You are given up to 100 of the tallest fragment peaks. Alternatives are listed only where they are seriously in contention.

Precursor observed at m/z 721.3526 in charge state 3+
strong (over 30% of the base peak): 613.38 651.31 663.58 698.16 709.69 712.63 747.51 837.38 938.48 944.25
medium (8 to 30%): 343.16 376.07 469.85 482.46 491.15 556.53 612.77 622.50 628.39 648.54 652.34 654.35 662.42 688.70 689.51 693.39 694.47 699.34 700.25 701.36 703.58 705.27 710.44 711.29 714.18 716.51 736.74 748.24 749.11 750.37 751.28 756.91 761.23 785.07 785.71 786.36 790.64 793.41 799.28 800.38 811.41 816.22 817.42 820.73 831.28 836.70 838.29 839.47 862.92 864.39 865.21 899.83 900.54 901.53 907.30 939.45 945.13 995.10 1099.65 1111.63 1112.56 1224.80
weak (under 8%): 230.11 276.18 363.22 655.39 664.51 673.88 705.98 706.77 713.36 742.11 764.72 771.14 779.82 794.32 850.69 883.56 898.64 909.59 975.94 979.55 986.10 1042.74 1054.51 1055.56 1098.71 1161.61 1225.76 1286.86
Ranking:
* [+229.1629]-LPC[+57.0215]FC[+57.0215]FGITSVC[+57.0215]QSTR	very high
Modifications: a TMT 6/10/11-plex tag on the N-terminus, carbamidomethylation on C3, carbamidomethylation on C5 and carbamidomethylation on C12
Chemical formula: C90[13C]4H149N24[15N]O27S3
Calculated monoisotopic mass: 2161.0321 Da
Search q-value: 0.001
Source protein: Basement membrane-specific heparan sulfate proteoglycan core protein (HSPG2, P98160)
Protein positions: 519-534
Observed mass: 2161.036 Da
Specificity: one end was not made by the enzyme
Explained peaks: 276.18: y2, 363.22: y3, 491.15: y4, 651.31: y5, 750.37: y6, 837.38: y7, 938.48: y8, 469.85: y8^2, 628.39: y11^2, 1054.51: b6, 1111.63: b7, 612.77: b8^2, 663.58: b9^2, 836.70: b12^2, 900.54: b13^2, 944.25: b14^2, 654.35: b9-H2O^2, 698.16: b10-H2O^2, 747.51: b4 or b11-H2O^2, 652.34: y5+i, 751.28: y6+i, 838.29: y7+i, 939.45: y8+i, 1112.56: b7+i

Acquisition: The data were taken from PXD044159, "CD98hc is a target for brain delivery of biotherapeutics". Organism: Homo sapiens. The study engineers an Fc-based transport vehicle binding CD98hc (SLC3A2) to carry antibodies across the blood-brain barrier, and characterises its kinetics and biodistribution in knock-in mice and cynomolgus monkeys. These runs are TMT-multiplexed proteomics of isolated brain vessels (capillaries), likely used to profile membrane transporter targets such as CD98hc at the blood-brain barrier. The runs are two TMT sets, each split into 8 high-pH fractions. Digestion protease: trypsin. Acquisition details: instrument Orbitrap Fusion, fragmentation CID. Fragment m/z values are accurate only to about 0.5.